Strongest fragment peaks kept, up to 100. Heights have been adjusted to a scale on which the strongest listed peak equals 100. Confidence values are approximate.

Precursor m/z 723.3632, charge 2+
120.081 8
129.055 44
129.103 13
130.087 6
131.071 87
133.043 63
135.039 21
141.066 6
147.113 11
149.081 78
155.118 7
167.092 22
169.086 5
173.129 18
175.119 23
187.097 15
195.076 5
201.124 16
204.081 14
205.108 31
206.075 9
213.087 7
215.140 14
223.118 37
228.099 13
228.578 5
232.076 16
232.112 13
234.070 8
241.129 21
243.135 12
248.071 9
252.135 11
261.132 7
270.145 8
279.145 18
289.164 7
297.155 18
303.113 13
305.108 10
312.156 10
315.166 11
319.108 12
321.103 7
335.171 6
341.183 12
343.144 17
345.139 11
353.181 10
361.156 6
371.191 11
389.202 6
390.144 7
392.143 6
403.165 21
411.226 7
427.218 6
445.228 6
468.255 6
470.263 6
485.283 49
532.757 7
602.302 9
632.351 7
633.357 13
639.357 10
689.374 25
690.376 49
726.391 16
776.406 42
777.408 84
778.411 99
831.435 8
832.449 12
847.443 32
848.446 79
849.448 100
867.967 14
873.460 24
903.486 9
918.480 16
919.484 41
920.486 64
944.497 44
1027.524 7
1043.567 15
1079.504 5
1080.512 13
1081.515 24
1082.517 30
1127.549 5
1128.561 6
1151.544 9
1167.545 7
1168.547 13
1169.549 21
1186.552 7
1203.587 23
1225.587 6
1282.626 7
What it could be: {"LEC(cam)VAFSHQNLK": "90%"}
Modified residues: carbamidomethylation on C3; Calculated monoisotopic mass: 1444.7133 Da; Error: -1.0 ppm; Bond coverage: 7 of 11; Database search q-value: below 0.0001; Order taken from the database: L1-E2, H8-L11
Marked peaks: 120.081: imm(F), 129.103: y1-H2O, 130.087: y1-NH3, 133.043: imm(C(cam)), 147.113: y1, 215.140: a2, 243.135: b2, 403.165: b3, 602.302: y10^2+, 639.357: y5, 726.391: y6, 873.460: y7, 944.497: y8, 1043.567: y9, 1203.587: y10

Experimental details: In terms of species, the sample is from Homo sapiens. The sample: material: stress granule immunoprecipitate; genotype: FUS wild type; treatment: anti-GFP pull-down (GFP-G3BP1); stress: sodium arsenite 0.5 mM. The enzyme used for digestion was trypsin. The instrument was Orbitrap Exploris 480, and the fragmentation method was HCD.